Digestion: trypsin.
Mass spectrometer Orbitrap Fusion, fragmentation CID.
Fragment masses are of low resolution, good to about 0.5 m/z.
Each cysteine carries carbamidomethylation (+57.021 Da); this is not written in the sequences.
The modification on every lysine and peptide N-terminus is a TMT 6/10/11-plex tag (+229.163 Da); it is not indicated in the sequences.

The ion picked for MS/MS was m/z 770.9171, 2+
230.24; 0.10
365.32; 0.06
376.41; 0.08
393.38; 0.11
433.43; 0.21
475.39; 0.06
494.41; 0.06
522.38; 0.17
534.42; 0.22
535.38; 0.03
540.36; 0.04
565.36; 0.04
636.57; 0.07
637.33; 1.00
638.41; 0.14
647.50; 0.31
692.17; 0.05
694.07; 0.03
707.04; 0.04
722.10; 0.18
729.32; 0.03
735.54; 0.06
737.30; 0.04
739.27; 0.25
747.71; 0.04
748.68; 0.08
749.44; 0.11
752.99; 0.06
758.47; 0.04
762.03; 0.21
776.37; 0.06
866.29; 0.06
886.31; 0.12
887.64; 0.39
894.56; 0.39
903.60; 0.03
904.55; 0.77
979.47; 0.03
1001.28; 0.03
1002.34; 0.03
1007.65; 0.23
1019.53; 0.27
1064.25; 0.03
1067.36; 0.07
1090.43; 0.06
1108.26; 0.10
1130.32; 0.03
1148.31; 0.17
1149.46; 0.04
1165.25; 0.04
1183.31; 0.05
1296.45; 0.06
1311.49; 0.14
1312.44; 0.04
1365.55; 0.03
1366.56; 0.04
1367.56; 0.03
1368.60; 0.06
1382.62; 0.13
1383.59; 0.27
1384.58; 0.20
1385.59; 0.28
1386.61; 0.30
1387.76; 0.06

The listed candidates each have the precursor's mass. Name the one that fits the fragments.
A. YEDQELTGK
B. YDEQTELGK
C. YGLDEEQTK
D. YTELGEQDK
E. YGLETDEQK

The answer is A. Matching b and y ions: 15 for A, 10 for B, 5 for C, 6 for D and 6 for E.

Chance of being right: 99%
Fragment ions:
  376.41 y1+
  433.43 y2+
  534.42 y3+
  647.50 y4+
  904.55 y6+
  1019.53 y7+
  393.38 b1+
  522.38 b2+
  637.33 b3+
  894.56 b5+
  1007.65 b6+
  758.47 y5-H2O+
  887.64 y6-NH3+
  365.32 a1+
  494.41 a2+
  979.47 a6+
  762.03 p-H2O++
  535.38 y3+ iso1
  638.41 b3+ iso1